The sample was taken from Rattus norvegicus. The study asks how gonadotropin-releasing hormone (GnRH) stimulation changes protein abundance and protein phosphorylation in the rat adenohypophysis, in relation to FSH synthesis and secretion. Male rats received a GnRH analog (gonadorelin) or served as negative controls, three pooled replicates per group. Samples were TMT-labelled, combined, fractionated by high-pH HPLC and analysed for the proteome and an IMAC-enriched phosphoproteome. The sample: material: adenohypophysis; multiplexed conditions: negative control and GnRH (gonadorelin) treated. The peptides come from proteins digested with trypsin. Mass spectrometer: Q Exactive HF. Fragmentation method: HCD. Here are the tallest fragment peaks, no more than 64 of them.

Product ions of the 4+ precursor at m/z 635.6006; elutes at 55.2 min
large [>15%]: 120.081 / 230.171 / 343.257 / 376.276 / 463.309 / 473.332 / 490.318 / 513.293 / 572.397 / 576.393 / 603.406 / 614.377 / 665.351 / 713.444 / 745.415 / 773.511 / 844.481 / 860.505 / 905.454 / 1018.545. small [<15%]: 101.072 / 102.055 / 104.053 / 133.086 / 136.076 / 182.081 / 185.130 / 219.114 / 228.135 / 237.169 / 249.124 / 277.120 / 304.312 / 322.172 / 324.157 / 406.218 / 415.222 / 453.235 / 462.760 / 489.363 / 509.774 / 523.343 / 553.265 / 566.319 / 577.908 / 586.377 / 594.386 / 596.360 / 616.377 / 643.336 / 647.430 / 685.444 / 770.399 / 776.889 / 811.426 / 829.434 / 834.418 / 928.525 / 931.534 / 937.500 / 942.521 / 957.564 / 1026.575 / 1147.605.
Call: (tmt)-LPSSVFASEFEEDVGLLNK(tmt)
Est. probability: 0.99
Mods: a TMT 6/10/11-plex tag on the N-terminus and a TMT 6/10/11-plex tag on K19
Molecular formula: C110[13C]8H185N23[15N]2O36
Calculated mass: 2538.3623 Da
Explained intensity: 49%
Bonds covered: 10 of 18
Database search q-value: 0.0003
Measured neutral mass: 2538.373 Da
Residues the ladder does not order: P2-S4, S8-E9, F10-V14, G15-L16
Peak assignments: 102.06 is imm E | 120.08 is imm F | 219.11 is internal FA | 228.14 is internal LN | 230.17 is cleaved tag | 249.12 is internal EF-CO | 277.12 is internal EF | 343.26 is b1 | 376.28 is y1 | 490.32 is y2 | 586.38 is y3-NH3 | 596.36 is b4-H2O | 603.41 is y3 | 614.38 is b4 | 685.44 is a5 | 713.44 is b5 | 773.51 is y5 | 860.51 is b6 | 905.45 is y14-NH3++ | 931.53 is b7 | 1147.61 is b9